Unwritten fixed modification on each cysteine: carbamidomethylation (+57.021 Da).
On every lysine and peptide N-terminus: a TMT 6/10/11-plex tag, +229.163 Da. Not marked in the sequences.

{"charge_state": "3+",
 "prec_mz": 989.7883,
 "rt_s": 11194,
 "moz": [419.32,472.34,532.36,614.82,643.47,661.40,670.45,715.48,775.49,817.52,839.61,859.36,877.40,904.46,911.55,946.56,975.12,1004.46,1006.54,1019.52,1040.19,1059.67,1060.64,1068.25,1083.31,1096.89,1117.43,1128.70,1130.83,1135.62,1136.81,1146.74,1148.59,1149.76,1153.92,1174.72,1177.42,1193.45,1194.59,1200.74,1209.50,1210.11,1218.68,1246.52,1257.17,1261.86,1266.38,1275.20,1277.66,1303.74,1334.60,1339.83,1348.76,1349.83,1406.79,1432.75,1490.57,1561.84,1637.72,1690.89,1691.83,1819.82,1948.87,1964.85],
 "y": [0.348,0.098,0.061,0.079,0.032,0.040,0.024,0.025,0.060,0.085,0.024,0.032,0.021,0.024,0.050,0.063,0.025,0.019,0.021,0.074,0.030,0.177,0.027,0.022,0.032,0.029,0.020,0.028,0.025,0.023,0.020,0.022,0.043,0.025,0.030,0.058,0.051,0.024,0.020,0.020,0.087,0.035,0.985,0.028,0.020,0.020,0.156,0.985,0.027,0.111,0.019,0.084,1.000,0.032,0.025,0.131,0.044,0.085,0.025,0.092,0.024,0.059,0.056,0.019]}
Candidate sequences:
1. LEPTFEIDEEEEEEDENELFPR, 0.99
Error: +1.2 ppm; Cleavages seen: 18 of 21; From protein: Histone acetyltransferase KAT6A (KAT6A, Q92794); Position in protein: 1061-1082; Measured neutral mass: 2966.343 Da; Order not shown by the fragments: L1-E2, P3-T4, P21-R22
Assigned peaks:
y3 +FPR	419.32
y4 +L	532.36
y5 +E	661.40
y6 +N	775.49
y7 +E	904.46
y8 +D	1019.52
y9 +E	1148.59
y10 +E	1277.66
y11 +E	1406.79
b2 +LE	472.34
b4 +PT	670.45
b5 +F	817.52
b6 +E	946.56
b7 +I	1059.67
b8 +D	1174.72
b9 +E	1303.74
b10 +E	1432.75
b11 +E	1561.84
b12 +E	1690.89
b13 +E	1819.82
b14 +E	1948.87
b14++	975.12
b18++	1218.68
b19++ +L	1275.20
b20++ +F	1348.76
y5-H2O	643.47
b18-H2O++	1209.50
b19-H2O++	1266.38
b20-H2O++	1339.83
b7 M+1	1060.64
b12 M+1	1691.83

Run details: The sample analysed here came from Homo sapiens. Recorded for this sample: run type: fraction series; strain: Jurkat; material: cells; health: T-cell acute lymphoblastic leukemia cell line; time: 4 hours; tmt channels: vehicle (DMSO) x3, ALV1 1 µM, ALV2 1 µM; fraction: 23. Cleaved with trypsin. Fragmentation: CID; instrument: Orbitrap Fusion Lumos. The fragment scans are low resolution (about ±0.5 m/z).